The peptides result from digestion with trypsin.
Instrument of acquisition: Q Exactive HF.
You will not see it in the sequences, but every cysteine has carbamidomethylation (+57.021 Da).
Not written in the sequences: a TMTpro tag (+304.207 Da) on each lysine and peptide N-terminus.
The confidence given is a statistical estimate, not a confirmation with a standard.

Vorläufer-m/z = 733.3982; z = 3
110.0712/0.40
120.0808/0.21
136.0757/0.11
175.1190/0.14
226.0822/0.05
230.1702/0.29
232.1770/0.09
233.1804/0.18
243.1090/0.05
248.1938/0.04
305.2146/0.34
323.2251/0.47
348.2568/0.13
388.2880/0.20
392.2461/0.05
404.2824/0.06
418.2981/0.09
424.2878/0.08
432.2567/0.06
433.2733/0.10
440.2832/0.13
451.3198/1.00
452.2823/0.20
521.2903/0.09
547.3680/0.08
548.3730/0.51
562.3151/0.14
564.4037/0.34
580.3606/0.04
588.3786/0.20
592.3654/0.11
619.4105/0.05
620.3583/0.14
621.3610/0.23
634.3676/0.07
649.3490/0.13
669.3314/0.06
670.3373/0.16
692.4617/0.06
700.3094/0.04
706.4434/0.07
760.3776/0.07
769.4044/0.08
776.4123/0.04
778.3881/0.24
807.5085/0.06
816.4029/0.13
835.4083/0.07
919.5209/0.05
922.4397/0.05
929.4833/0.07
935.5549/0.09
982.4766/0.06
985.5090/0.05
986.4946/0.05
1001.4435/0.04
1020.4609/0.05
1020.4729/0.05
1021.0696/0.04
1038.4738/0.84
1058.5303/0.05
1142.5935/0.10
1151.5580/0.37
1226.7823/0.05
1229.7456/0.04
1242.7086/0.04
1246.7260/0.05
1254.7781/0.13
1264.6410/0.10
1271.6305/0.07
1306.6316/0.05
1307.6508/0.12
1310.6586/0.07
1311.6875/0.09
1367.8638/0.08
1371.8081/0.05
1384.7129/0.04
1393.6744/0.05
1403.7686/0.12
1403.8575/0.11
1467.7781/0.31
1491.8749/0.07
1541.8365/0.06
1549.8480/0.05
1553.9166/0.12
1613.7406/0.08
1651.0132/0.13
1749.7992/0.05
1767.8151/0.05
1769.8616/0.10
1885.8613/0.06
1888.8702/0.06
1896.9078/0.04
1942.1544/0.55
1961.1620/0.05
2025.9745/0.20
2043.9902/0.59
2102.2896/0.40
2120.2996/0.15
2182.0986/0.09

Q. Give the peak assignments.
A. y_1 +K at 451.3198, y_2 +I at 564.4037, y_3 +Q at 692.4617, y_5 +EN at 935.5549, y_11 at 1549.8480, b_1 +Q at 433.2733, b_2 +E at 562.3151, b_3 +S at 649.3490, b_4 +E at 778.3881, b_5 +G at 835.4083, b_6 +S at 922.4397, y_10-NH3 at 1403.7686, b_4-H2O at 760.3776, a_3 at 621.3610, tag ion at 305.2146

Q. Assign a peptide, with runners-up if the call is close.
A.
#1 QESEGSDLLENQIK (prob. 99%)

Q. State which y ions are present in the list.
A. y1, y2, y3, y5 and y11.

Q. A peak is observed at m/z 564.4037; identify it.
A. Ion y_2 is the peak at m/z 564.4037: the last 2 residues (IK), charge 1+.

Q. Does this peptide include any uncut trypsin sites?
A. The peptide contains none.